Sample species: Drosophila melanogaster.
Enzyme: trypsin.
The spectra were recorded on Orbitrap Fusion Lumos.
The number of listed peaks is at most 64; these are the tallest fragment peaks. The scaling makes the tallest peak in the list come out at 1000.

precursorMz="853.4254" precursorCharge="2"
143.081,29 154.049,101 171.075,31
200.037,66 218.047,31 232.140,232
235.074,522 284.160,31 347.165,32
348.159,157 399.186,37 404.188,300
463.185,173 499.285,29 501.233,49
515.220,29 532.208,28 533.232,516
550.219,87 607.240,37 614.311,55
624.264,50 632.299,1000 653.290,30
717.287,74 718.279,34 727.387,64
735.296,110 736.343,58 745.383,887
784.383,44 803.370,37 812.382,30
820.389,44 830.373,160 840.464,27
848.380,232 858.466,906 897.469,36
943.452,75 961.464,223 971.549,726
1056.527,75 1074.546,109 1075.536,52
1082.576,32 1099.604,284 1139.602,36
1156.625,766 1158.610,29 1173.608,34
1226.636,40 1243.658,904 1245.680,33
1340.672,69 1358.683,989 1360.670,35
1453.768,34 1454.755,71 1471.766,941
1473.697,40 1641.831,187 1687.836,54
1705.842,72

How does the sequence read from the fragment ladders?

With m/z 853.4254 and charge 2+, the precursor has a neutral mass of 1704.836 Da.

y ladder, read from the C-terminal end, beginning with water plus a proton (19.018):
y2 232.140: +213.122 = a gap that may be G + R, or N + V (this step gives no order)
y3 347.165: +115.025 = D
y4 404.188: +57.023 = G
y5 533.232: +129.044 = E
y6 632.299: +99.067 = V
y7 745.383: +113.084 = L/I
y8 858.466: +113.083 = L/I
y9 971.549: +113.083 = L/I
y10 1099.604: +128.055 = Q
y11 1156.625: +57.021 = G
y12 1243.658: +87.033 = S
y13 1358.683: +115.025 = D
y14 1471.766: +113.083 = L/I
Taking the last y ion from MH+ leaves 234.08 = a gap that may be M(+15.99) + S (this step gives no order)

b-ion series, N-terminus onward, starting at 1.007 (a proton):
b2 235.074: +234.067 = a gap that may be M(+15.99) + S (this step gives no order)
b3 348.159: +113.085 = L/I
b4 463.185: +115.026 = D
b5 550.219: +87.034 = S
b6 607.240: +57.021 = G
b7 735.296: +128.056 = Q
b8 848.380: +113.084 = L/I
b9 961.464: +113.084 = L/I
b10 1074.546: +113.082 = L/I
b11 1173.608: +99.062 = V

From these steps alone: [234.067]LDSGQLLLVEGD[213.122]. Mass does not tell L from I, so L stands for either.

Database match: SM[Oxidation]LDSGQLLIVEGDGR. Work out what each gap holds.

234.067 = SM[Oxidation] (calculated 234.067)
213.122 = GR (calculated 213.123)
Total: 1704.835 Da calculated, 1704.836 Da from the precursor.

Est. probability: 99%
Peak annotations:
| m/z | ion |
|---|---|
| 232.140 | y2+ |
| 347.165 | y3+ |
| 404.188 | y4+ |
| 533.232 | y5+ |
| 632.299 | y6+ |
| 745.383 | y7+ |
| 858.466 | y8+ |
| 971.549 | y9+ |
| 1099.604 | y10+ |
| 1156.625 | y11+ |
| 1243.658 | y12+ |
| 1358.683 | y13+ |
| 1471.766 | y14+ |
| 235.074 | b2+ |
| 348.159 | b3+ |
| 463.185 | b4+ |
| 550.219 | b5+ |
| 607.240 | b6+ |
| 735.296 | b7+ |
| 848.380 | b8+ |
| 961.464 | b9+ |
| 1074.546 | b10+ |
| 1173.608 | b11+ |
| 515.220 | y5-H2O+ |
| 840.464 | y8-H2O+ |
| 1082.576 | y10-NH3+ |
| 1139.602 | y11-NH3+ |
| 1226.636 | y12-NH3+ |
| 1340.672 | y13-H2O+ |
| 1453.768 | y14-H2O+ |
| 1454.755 | y14-NH3+ |
| 171.075 | b2-CH4SO+ |
| 284.160 | b3-CH4SO+ |
| 399.186 | b4-CH4SO+ |
| 532.208 | b5-H2O+ |
| 717.287 | b7-H2O+ |
| 784.383 | b8-CH4SO+ |
| 830.373 | b8-H2O+ |
| 897.469 | b9-CH4SO+ |
| 943.452 | b9-H2O+ |
| 1056.527 | b10-H2O+ |
| 820.389 | a8+ |
| 1705.842 | parent+ |